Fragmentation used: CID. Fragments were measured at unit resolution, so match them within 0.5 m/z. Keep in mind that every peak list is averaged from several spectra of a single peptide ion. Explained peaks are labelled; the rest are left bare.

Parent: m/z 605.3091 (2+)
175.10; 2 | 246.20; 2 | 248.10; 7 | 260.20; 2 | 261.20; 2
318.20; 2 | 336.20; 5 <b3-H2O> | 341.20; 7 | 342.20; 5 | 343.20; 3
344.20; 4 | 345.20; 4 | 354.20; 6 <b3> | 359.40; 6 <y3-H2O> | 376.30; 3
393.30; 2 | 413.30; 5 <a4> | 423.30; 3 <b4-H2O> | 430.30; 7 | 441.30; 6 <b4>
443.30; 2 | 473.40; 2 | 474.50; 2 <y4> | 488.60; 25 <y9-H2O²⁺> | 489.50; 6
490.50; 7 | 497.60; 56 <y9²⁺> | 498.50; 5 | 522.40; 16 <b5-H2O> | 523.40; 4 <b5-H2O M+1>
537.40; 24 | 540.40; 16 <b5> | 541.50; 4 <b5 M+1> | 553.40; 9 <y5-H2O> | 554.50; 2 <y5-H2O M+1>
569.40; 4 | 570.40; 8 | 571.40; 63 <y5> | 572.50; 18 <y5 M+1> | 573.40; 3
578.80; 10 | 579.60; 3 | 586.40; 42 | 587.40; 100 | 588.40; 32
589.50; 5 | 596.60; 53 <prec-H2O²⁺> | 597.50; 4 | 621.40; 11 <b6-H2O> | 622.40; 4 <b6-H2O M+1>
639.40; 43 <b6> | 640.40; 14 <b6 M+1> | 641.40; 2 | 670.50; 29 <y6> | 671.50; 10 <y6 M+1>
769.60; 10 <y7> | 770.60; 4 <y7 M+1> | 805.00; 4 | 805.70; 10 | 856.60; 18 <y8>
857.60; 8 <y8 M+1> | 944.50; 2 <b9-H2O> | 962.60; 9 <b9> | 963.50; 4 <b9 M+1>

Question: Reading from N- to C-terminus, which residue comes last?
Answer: Residue: lysine (K).

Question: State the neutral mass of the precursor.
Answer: Take the m/z, subtract 1.00728, multiply what remains by 2, and you get 1208.604 Da.

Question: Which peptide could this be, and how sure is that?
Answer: SEHSVVPPETK
Match probability: 99%

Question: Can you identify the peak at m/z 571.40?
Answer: The annotation at m/z 571.40 is y5, which stands for the last 5 residues (PPETK), charge 1+.

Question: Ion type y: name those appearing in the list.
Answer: y4, y5, y6, y7, y8 and y9.

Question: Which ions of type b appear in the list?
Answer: b3, b4, b5, b6 and b9.